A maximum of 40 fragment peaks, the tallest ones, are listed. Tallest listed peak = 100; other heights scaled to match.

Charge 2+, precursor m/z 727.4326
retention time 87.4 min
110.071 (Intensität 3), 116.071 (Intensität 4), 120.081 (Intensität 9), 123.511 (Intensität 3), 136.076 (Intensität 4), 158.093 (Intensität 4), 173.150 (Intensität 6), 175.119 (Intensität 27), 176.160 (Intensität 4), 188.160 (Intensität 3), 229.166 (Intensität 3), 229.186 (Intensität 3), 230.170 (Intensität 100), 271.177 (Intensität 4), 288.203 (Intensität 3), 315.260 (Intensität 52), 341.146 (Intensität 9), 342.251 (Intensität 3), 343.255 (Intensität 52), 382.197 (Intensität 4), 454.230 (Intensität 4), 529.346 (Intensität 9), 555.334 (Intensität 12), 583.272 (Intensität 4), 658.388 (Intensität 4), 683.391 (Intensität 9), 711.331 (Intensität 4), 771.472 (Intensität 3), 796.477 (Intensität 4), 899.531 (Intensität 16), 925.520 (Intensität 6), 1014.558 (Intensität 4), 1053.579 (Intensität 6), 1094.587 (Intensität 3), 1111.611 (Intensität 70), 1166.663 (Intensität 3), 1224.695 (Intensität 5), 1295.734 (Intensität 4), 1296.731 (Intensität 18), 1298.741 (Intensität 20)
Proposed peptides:
1) [+229.1629]-IPDQIEQLLR: almost certain
Calculated mass: 1452.8503 Da | Precursor error: +0.2 ppm | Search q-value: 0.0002 | From protein: Glutamine--fructose-6-phosphate aminotransferase [isomerizing] (glmS, Q31QV3) | Observed mass: 1452.851 Da | Residues the ladder does not order: none
Assigned peaks: 175.119: y(1), 288.203: y(2), 529.346: y(4), 658.388: y(5), 771.472: y(6), 899.531: y(7), 1014.558: y(8), 1111.611: y(9), 343.255: b(1), 555.334: b(3), 683.391: b(4), 796.477: b(5), 925.520: b(6), 1053.579: b(7), 1166.663: b(8), 158.093: y(1)-NH3, 271.177: y(2)-NH3, 1094.587: y(9)-NH3, 315.260: a(1), 341.146: int PDQ, 454.230: int PDQI, 583.272: int PDQIE, 711.331: int PDQIEQ, 230.170: tag ion

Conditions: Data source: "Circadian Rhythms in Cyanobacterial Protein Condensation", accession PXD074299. This sample is of Synechococcus elongatus PCC 7942 = FACHB-805 origin. The sample: strain: PCC 7942; time: dawn; extract: soluble supernatant fraction. The protease here was trypsin. Fragmentation was carried out by HCD, with Orbitrap Fusion Lumos as the instrument.